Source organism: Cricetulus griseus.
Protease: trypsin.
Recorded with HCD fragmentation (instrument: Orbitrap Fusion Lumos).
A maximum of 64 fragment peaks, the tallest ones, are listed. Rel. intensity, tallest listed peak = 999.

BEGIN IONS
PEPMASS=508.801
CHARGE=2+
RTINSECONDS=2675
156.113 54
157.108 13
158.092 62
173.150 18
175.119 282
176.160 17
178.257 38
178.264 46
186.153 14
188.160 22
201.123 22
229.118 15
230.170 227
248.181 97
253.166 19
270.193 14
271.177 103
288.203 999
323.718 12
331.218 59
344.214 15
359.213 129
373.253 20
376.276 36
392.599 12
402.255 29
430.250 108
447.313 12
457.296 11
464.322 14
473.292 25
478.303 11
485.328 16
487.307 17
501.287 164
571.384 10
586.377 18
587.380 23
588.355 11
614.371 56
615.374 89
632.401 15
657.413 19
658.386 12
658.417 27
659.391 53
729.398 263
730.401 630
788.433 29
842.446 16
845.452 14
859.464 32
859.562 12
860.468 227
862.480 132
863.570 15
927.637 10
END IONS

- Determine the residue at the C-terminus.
  R = arginine.

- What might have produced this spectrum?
  (tmt)-EAALDLR
Probability correct: 0.99
Alternative assignments: none

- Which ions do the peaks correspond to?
  y1-H2O+ 157.108
y1-NH3+ 158.092
y1+ 175.119
internal LD-CO 201.123
internal LD 229.118
whole tag 230.170
y2-H2O+ 270.193
y2-NH3+ 271.177
y2+ 288.203
a1+ 331.218
b1+ 359.213
a2+ 402.255
b2+ 430.250
a3+ 473.292
b3+ 501.287
a4+ 586.377
b4+ 614.371
y6+ 658.386
b5+ 729.398

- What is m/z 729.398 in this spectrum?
  The signal at m/z 729.398 corresponds to b5+, namely the first 5 residues (EAALD), charge 1+.

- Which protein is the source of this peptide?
  Collagen alpha-5(VI) chain (I79_003253, G3GZJ0), residues 1917 to 1923; it is shared, with other genes numbering 3.